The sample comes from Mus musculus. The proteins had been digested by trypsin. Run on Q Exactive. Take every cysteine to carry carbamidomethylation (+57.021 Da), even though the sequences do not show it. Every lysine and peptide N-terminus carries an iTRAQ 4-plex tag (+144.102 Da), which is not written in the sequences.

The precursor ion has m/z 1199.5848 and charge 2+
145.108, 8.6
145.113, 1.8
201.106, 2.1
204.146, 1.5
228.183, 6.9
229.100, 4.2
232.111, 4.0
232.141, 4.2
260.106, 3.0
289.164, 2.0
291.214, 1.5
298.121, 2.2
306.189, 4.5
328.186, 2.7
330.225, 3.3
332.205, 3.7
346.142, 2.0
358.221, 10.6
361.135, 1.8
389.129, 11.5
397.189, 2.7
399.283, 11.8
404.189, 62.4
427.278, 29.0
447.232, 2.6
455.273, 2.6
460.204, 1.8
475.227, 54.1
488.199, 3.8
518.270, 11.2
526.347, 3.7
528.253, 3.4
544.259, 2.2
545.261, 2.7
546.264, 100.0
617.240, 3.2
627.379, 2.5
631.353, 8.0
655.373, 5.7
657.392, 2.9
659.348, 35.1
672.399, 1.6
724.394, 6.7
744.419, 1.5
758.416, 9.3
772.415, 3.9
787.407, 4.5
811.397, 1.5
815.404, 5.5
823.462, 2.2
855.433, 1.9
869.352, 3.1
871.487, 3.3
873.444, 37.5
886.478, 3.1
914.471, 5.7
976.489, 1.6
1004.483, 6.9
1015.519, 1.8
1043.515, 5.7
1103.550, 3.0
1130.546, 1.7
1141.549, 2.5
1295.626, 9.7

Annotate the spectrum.
mz,ion
869.352,y7
1141.549,y8
1295.626,y10
232.141,b1
289.164,b2
404.189,b3
475.227,b4
546.264,b5
659.348,b6
758.416,b7
873.444,b8
1004.483,b9
1103.550,b10
528.253,b5-H2O
855.433,b8-H2O
204.146,a1
447.232,a4
518.270,a5
631.353,a6
976.489,a9
201.106,int PM-CO
229.100,int PM
232.111,int CV-CO
260.106,int CV
328.186,int IVD
330.225,int GK
346.142,int VDM
389.129,int PMC
427.278,int PGK
488.199,int PMCV
526.347,int VPGK
617.240,int PMCVE
655.373,int PGKPM
815.404,int PGKPMC
145.108,cleaved tag

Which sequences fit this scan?
SGDAAIVDMVPGKPMCVESF
Certainty: almost certain
Could also be: none in contention

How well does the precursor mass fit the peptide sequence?
The deviation from the calculated m/z of 1199.5884 is -3.0 ppm.

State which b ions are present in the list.
b1, b2, b3, b4, b5, b6, b7, b8, b9 and b10.

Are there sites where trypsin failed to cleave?
Missed sites: 0.

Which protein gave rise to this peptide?
Elongation factor 1-alpha 1 (Eef1a1, P10126), residues 396 to 415.